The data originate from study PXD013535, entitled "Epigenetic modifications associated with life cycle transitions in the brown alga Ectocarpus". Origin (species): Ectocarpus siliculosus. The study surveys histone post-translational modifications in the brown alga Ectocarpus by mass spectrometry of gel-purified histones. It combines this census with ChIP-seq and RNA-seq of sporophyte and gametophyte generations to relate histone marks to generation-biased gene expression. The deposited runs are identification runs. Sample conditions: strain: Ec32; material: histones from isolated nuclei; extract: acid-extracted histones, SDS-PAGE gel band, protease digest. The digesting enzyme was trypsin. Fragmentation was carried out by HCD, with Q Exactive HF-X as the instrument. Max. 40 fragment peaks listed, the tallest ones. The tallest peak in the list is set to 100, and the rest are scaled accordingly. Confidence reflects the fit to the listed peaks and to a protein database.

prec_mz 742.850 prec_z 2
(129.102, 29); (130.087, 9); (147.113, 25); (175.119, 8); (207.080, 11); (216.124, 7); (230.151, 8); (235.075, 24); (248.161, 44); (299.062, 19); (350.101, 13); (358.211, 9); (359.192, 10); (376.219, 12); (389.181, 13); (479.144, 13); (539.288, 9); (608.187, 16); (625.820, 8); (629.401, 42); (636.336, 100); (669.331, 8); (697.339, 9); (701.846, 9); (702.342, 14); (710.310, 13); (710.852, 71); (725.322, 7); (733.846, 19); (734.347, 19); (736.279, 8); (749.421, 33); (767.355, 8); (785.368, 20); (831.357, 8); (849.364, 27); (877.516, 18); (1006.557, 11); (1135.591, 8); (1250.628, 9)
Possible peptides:
- M(+15.99)SDEEKLPYQTK, very high
Modified residues: oxidation on M1; Molecular formula: C63H101N15O24S; Monoisotopic mass: 1483.6865 Da; Share of listed intensity explained: 82%; Bonds covered: 11 of 11; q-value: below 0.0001; Residues whose order the peaks leave open: none
Fragment assignments:
(129.102, 29) y(1)-H2O; (130.087, 9) y(1)-NH3; (147.113, 25) y(1); (175.119, 8) unassigned; (207.080, 11) a(2); (216.124, 7) unassigned; (230.151, 8) y(2)-H2O; (235.075, 24) b(2); (248.161, 44) y(2); (299.062, 19) unassigned; (350.101, 13) b(3); (358.211, 9) y(3)-H2O; (359.192, 10) y(3)-NH3; (376.219, 12) y(3); (389.181, 13) internal PYQ; (479.144, 13) b(4); (539.288, 9) y(4); (608.187, 16) b(5); (625.820, 8) y(10)++; (629.401, 42) unassigned; (636.336, 100) y(5); (669.331, 8) y(11)++; (697.339, 9) unassigned; (701.846, 9) unassigned; (702.342, 14) unassigned; (710.310, 13) unassigned; (710.852, 71) p-CH4SO++; (725.322, 7) unassigned; (733.846, 19) p-H2O++; (734.347, 19) p-H2O++ isotope; (736.279, 8) b(6); (749.421, 33) y(6); (767.355, 8) unassigned; (785.368, 20) b(7)-CH4SO; (831.357, 8) b(7)-H2O; (849.364, 27) b(7); (877.516, 18) y(7); (1006.557, 11) y(8); (1135.591, 8) y(9); (1250.628, 9) y(10)